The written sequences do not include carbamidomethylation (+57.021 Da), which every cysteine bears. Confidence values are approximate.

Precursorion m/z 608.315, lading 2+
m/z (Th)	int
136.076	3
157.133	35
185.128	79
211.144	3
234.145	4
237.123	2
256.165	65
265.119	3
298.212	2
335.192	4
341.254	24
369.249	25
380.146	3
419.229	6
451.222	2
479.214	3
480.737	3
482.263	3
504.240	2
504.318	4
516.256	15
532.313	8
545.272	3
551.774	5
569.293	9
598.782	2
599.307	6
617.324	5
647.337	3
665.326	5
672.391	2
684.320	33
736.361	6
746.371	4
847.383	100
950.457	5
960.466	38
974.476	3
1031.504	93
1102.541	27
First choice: IAALYDSFTSK
Posterior probability: 99%
Modifications: none | Chemical formula: C56H86N12O18 | Theoretical neutral mass: 1214.6183 Da | Explained intensity: 92% | Backbone bonds with an ion: 9 of 10
Peaks accounted for:
m/z 136.076: imm(Y)
m/z 157.133: a2
m/z 185.128: b2
m/z 234.145: y2
m/z 256.165: b3
m/z 335.192: y3
m/z 341.254: a4
m/z 369.249: b4
m/z 419.229: internal AALY
m/z 479.214: internal LYDS
m/z 480.737: y8++
m/z 482.263: y4
m/z 504.318: a5
m/z 516.256: y9++
m/z 532.313: b5
m/z 551.774: y10++
m/z 569.293: y5
m/z 599.307: precursor-H2O++
m/z 647.337: b6
m/z 684.320: y6
m/z 847.383: y7
m/z 960.466: y8
m/z 1031.504: y9
m/z 1102.541: y10

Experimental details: Experimental condition: run type: standard. Precursor fragmentation: HCD. The peptides are synthetic standards.